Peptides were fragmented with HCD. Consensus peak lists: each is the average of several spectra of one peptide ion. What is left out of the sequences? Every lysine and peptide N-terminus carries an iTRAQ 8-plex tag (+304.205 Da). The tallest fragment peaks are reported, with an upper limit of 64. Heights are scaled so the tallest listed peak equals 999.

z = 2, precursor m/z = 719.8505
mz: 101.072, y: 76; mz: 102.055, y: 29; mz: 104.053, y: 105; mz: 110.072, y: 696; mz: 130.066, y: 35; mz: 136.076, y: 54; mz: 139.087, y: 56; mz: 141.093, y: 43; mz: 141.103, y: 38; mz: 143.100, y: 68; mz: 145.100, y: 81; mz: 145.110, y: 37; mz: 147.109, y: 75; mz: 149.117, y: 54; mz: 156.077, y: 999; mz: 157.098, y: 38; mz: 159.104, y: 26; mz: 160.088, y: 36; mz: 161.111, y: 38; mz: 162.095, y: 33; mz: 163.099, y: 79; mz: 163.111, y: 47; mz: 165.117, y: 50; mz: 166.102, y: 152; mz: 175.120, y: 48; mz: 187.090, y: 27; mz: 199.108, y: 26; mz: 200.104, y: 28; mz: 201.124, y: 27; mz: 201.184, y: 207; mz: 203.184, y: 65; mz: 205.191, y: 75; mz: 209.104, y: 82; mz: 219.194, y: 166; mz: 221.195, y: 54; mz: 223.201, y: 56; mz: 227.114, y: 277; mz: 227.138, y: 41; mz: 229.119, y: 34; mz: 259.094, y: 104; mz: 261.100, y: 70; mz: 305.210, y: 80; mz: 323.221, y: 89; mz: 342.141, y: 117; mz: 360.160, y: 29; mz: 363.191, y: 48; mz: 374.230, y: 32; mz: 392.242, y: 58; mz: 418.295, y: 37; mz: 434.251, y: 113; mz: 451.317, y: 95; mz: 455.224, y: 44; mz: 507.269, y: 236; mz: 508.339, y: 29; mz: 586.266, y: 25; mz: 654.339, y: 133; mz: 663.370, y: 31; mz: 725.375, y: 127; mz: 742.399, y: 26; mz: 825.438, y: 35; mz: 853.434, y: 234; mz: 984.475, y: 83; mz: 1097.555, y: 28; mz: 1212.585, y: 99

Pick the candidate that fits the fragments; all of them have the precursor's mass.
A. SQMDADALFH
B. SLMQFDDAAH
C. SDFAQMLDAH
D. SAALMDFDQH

Answer: C
Matches among the b and y ions: 2 for A, 4 for B, 13 for C and 2 for D.

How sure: very strong
Interpreted peaks:
m/z 101.07: Imm-Q
m/z 104.05: Imm-M
m/z 110.07: Imm-H
m/z 156.08: y1+
m/z 200.10: int(AQ)
m/z 201.12: int(LD-CO)
m/z 209.10: y2-H2O+
m/z 227.11: y2+
m/z 229.12: int(LD)
m/z 305.21: whole tag
m/z 342.14: y3+
m/z 360.16: int(MLD)
m/z 392.24: b1+
m/z 455.22: y4+
m/z 507.27: b2+
m/z 586.27: y5+
m/z 654.34: b3+
m/z 725.38: b4+
m/z 825.44: a5+
m/z 853.43: b5+
m/z 984.48: b6+
m/z 1097.56: b7+
m/z 1212.59: b8+